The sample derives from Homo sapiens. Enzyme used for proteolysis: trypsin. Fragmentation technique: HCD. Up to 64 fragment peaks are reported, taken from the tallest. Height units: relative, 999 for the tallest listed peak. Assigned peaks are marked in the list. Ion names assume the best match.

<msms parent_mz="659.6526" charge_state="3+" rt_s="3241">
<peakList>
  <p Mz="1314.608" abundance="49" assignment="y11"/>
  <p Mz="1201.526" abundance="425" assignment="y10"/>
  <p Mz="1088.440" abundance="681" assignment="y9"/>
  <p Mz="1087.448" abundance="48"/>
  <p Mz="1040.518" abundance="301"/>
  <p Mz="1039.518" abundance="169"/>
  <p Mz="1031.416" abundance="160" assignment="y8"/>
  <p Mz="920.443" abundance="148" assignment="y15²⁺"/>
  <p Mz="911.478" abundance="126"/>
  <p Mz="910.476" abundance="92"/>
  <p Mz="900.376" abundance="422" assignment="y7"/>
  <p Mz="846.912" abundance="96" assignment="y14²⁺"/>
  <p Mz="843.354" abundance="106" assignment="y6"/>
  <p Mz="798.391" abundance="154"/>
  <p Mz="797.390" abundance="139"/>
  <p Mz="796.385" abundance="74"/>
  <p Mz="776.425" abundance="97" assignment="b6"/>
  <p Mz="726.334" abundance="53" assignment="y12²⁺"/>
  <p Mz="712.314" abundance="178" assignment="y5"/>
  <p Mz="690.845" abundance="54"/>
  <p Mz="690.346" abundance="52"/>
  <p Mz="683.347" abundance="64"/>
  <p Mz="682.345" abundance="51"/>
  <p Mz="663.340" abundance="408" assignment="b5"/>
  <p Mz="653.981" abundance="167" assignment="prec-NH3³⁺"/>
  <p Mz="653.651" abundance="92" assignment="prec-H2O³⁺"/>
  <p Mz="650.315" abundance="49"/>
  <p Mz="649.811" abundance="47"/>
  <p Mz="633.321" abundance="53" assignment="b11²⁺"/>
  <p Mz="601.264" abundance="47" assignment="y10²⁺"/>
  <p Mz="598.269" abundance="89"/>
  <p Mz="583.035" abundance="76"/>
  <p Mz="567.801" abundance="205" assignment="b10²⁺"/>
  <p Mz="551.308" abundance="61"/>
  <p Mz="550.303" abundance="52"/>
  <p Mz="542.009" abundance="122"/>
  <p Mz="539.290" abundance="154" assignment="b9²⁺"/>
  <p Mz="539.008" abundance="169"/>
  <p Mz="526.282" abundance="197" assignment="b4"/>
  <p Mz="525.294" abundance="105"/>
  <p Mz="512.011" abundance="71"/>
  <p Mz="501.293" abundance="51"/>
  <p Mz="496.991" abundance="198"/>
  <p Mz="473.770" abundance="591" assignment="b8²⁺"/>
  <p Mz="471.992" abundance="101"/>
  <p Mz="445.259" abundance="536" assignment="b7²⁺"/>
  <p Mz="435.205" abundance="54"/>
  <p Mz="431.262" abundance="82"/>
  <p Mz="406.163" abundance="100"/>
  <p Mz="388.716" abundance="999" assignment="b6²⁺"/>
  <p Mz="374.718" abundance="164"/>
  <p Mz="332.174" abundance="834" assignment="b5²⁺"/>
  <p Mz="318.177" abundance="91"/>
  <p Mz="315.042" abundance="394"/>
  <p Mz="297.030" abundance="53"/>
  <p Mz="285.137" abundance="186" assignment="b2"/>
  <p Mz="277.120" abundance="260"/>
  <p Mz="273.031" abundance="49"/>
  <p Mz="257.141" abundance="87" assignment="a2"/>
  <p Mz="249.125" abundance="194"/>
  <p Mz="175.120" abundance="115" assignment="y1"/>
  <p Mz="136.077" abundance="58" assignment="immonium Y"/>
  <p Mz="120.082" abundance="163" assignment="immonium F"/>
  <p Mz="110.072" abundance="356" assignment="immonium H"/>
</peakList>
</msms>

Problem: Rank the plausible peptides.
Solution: HFLQHLLGMGMN[Deamidated]YC[Carbamidomethyl]VR
Est. probability: 99%
Alternatives: none